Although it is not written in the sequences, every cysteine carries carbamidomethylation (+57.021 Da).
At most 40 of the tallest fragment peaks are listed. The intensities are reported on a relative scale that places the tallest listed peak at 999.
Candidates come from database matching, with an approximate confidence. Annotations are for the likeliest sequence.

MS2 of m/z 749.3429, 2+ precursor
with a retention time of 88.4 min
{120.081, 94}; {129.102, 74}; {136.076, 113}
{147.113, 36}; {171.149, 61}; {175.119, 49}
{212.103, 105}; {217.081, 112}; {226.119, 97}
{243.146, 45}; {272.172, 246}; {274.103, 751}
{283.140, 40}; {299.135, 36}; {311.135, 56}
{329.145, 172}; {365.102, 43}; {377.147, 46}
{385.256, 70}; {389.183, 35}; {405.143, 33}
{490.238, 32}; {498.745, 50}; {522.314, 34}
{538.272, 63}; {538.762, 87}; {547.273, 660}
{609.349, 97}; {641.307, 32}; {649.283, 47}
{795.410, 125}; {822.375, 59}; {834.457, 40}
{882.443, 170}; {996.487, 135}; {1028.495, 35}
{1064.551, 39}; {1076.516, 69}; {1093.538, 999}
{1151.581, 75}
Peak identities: {"175.119": "y1", "212.103": "int(PN)", "217.081": "b2", "272.172": "y2", "274.103": "b3", "299.135": "int(PNS)", "377.147": "a4", "385.256": "y3", "405.143": "b4", "490.238": "y9-NH3^2", "498.745": "y9^2", "522.314": "y4", "538.272": "y10-H2O^2", "538.762": "y10-NH3^2", "547.273": "y10^2", "609.349": "y5", "641.307": "y12^2", "795.410": "y7", "882.443": "y8", "996.487": "y9", "1076.516": "y10-NH3", "1093.538": "y10"}
Rank 1: TDGMPNSGESHLPR (0.99)
Chemical formula: C60H96N20O23S
Measured neutral mass: 1496.671 Da

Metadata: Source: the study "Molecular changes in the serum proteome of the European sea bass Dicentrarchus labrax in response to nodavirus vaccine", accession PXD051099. Sample origin: Dicentrarchus labrax. The sample: material: blood serum. The protease used was trypsin. These spectra were measured on Orbitrap Exploris 480.